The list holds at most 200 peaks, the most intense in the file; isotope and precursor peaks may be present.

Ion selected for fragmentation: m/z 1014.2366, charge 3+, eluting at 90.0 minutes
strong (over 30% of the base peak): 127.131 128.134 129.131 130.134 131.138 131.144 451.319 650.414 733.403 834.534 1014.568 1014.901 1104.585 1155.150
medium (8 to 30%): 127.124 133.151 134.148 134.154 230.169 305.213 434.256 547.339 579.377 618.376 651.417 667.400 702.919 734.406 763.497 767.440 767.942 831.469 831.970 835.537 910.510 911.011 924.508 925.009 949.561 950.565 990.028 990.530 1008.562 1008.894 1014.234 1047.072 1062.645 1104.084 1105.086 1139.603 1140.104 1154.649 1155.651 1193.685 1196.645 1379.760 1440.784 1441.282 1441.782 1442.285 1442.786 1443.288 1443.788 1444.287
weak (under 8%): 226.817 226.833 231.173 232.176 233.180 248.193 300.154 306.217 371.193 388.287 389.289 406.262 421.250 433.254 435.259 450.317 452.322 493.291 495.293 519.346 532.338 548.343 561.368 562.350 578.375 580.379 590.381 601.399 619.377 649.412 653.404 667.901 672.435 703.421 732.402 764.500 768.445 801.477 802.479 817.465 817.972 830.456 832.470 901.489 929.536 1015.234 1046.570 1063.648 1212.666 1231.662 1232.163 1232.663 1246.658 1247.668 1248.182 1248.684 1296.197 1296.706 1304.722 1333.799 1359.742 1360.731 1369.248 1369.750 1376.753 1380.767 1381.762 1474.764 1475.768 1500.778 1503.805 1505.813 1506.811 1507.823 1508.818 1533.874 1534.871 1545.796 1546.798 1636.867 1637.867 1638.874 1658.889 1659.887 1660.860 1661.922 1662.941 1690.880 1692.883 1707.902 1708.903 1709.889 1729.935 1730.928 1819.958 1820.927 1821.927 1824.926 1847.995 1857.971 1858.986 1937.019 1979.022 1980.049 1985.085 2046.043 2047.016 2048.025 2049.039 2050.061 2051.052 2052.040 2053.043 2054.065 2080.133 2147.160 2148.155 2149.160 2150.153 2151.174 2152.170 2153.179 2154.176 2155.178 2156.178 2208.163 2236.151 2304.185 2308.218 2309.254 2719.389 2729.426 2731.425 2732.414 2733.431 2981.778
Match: (tmtpro)-EIADPAK(tmtpro)AEQWMLDALAQK(tmtpro) (0.65); alternatively (tmtpro)-EIADPAK(tmtpro)AEQWMIDALAQK(tmtpro) (0.35)
Mass alone cannot separate the I and L versions.
Measured neutral mass: 3039.688 Da
Fragment ions for the leading candidate:
  127.124 reporter ion
  127.131 reporter ion
  128.134 reporter ion
  129.131 reporter ion
  130.134 reporter ion
  131.138 reporter ion
  131.144 reporter ion
  133.151 reporter ion
  134.148 reporter ion
  134.154 reporter ion
  300.154 internal IAD
  305.213 whole tag
  306.217 whole tag isotope
  371.193 internal DALA
  406.262 a1
  434.256 b1
  435.259 b1 isotope
  451.319 y1
  452.322 y1 isotope
  519.346 a2
  547.339 b2
  548.343 b2 isotope
  561.368 y2-H2O
  562.350 y2-NH3
  579.377 y2
  580.379 y2 isotope
  590.381 a3
  601.399 internal PAK(tmtpro)
  618.376 b3
  619.377 b3 isotope
  650.414 y3
  651.417 y3 isotope
  667.400 b7 2+
  667.901 b7 2+ isotope
  672.435 internal PAK(tmtpro)A
  702.919 b8 2+
  703.421 b8 2+ isotope
  733.403 b4
  734.406 b4 isotope
  763.497 y4
  764.500 y4 isotope
  767.440 b9 2+
  767.942 b9 2+ isotope
  768.445 b9 2+ 2nd isotope
  801.477 internal PAK(tmtpro)AE
  802.479 internal PAK(tmtpro)AE isotope
  830.456 b5
  831.469 b10 2+
  831.970 b10 2+ isotope
  832.470 b10 2+ 2nd isotope
  834.534 y5
  835.537 y5 isotope
  901.489 b6
  924.508 b11 2+
  925.009 b11 2+ isotope
  929.536 internal PAK(tmtpro)AEQ
  949.561 y6
  950.565 y6 isotope
  990.028 b12 2+
  990.530 b12 2+ isotope
  1008.562 prec-NH3 3+
  1008.894 prec-NH3 3+ isotope
  1014.234 prec 3+
  1014.568 prec 3+ isotope
  1014.901 prec 3+ 2nd isotope
  1015.234 prec 3+ 3rd isotope
  1046.570 b13 2+
  1047.072 b13 2+ isotope
  1062.645 y7
  1063.648 y7 isotope
  1104.084 b14 2+
  1104.585 b14 2+ isotope
  1105.086 b14 2+ 2nd isotope
  1139.603 b15 2+
  1140.104 b15 2+ isotope
  1154.649 y15 2+
  1155.150 y15 2+ isotope
  1155.651 y15 2+ 2nd isotope
  1193.685 y8
  1231.662 b17 2+
  1232.163 b17 2+ isotope
  1232.663 b17 2+ 2nd isotope
  1333.799 b7
  1379.760 y9
  1380.767 y9 isotope
  1381.762 y9 2nd isotope
  1507.823 y10
  1508.818 y10 isotope
  1533.874 b9
  1534.871 b9 isotope
  1636.867 y11
  1637.867 y11 isotope
  1638.874 y11 2nd isotope
  1661.922 b10
  1690.880 y12-NH3
  1707.902 y12
  1708.903 y12 isotope
  1847.995 b11

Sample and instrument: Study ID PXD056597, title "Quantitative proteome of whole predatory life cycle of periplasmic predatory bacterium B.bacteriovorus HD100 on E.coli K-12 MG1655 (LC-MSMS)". Taxon: Bdellovibrio bacteriovorus HD100. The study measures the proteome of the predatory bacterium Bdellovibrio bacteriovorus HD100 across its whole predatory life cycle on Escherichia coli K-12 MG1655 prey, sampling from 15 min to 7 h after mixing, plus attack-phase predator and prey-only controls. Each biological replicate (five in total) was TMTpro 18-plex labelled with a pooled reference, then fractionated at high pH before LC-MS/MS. The sample: strain: HD100 and K-12 MG1655; material: cell pellet; genotype: wild type; medium: Ca/HEPES buffer. For digestion, trypsin was used. The instrument used was Orbitrap Fusion Lumos.